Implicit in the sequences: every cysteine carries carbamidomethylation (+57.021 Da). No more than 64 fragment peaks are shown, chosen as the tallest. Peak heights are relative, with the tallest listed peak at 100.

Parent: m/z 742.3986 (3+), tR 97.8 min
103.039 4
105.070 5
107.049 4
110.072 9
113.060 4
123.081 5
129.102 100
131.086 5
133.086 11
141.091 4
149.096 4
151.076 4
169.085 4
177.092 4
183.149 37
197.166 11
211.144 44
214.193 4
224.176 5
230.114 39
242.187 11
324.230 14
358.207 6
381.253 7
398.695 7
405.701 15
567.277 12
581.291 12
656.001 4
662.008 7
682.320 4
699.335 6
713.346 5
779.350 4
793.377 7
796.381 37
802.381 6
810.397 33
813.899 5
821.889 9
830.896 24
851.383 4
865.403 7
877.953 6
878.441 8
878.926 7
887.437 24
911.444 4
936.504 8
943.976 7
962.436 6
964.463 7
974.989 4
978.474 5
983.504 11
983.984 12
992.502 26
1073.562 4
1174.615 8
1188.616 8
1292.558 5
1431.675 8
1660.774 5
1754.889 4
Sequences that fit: {"KIPLLGPTLEDHTPPE[Methyl]DKPN": 0.55, "KIPLLGPTLEDHTPPED[Methyl]KPN": 0.25}
The doubt is over which residue is modified.
Protein: Cytochrome b-c1 complex subunit 10, mitochondrial (QCR10, P37299); Position in protein: 58-77; Taxon: Saccharomyces cerevisiae; Measured neutral mass: 2224.174 Da
Explained peaks (first sequence): 110.072 is H immonium, 214.193 is a2+, 224.176 is b2-H2O+, 230.114 is y2+, 242.187 is b2+, 324.230 is int(IPL), 358.207 is y3+, 405.701 is y7++, 581.291 is int(PPE[Methyl]DK), 662.008 is y18+++, 713.346 is y6+, 793.377 is y7-NH3+, 802.381 is y14++, 810.397 is y7+, 821.889 is y15-H2O++, 830.896 is y15++, 878.926 is y16-NH3++, 887.437 is y16++, 911.444 is y8+, 943.976 is y17++, 983.504 is y18-H2O++, 983.984 is y18-NH3++, 992.502 is y18++, 1292.558 is y11+, 1660.774 is y15+

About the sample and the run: The sample was prepared from Saccharomyces cerevisiae. Proteolytic enzyme: trypsin. Source instrument: Orbitrap Exploris 480.